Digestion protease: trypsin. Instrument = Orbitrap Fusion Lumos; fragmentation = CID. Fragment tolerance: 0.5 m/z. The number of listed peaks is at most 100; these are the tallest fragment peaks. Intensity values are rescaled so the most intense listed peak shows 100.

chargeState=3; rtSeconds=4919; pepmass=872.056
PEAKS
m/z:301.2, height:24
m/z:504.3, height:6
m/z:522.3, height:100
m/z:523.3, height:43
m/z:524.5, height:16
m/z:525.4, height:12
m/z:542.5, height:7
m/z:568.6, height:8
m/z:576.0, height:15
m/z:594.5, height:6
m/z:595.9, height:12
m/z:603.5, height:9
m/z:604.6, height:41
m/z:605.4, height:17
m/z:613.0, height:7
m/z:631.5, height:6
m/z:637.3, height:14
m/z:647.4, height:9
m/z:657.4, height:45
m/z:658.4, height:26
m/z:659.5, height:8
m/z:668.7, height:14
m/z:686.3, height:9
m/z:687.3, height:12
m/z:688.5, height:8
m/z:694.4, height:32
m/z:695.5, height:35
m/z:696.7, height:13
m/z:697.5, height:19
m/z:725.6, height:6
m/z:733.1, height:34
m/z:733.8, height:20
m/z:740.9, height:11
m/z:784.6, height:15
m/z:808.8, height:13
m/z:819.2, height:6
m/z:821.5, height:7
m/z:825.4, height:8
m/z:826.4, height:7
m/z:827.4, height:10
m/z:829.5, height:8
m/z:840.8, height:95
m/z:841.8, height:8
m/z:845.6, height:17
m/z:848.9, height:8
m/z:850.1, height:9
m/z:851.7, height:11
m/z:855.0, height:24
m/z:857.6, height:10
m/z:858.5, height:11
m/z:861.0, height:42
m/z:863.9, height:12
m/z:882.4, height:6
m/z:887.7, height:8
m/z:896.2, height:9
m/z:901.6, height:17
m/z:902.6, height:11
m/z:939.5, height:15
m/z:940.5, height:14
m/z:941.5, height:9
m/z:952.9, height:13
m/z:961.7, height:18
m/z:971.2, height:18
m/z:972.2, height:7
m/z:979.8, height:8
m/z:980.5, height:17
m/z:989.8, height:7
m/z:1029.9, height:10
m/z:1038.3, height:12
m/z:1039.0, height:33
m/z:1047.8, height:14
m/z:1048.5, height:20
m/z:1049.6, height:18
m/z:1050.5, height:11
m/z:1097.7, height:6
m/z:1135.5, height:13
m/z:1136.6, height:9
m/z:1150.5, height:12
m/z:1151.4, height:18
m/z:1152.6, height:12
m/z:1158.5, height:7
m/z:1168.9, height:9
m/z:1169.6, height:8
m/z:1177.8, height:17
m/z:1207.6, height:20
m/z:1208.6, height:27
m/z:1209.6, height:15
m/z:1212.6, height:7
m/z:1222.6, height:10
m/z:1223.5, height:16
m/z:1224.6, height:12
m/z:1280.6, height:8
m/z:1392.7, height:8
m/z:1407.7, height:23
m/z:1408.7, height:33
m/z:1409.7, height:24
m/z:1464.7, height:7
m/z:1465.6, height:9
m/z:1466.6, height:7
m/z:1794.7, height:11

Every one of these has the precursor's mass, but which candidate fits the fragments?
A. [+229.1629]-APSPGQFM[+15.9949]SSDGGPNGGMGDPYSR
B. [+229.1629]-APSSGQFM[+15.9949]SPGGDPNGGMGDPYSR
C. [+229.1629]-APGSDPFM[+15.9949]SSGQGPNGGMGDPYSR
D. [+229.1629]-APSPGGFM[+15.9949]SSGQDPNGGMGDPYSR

C, sequence [+229.1629]-APGSDPFM[+15.9949]SSGQGPNGGMGDPYSR. Tally of matched b and y ions: 15 for A, 10 for B, 24 for C and 13 for D.

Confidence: secure, 99%
Labelled peaks: 522.3 y4; 657.4 b5; 523.3 y4 13C; 604.6 y12 2+; 695.5 b12-H2O 2+; 733.1 b13 2+; 694.4 y6; 301.2 b1; 1407.7 b12; 1048.5 b8; 1207.6 y12; 901.6 b7; 980.5 b19-H2O 2+; 939.5 y9; 576.0 y11 2+; 637.3 y5; 668.7 y13 2+; 1135.5 b9; 696.7 y14 2+; 1150.5 y11; 902.6 b7 13C; 1222.6 b10; 857.6 y17 2+; 1136.6 b9 13C; 825.4 y7; 1392.7 y14; 829.5 b15-H2O 2+; 979.8 y19 2+; 989.8 b19 2+; 542.5 b4; 1464.7 b13; 882.4 y8; 504.3 y4-H2O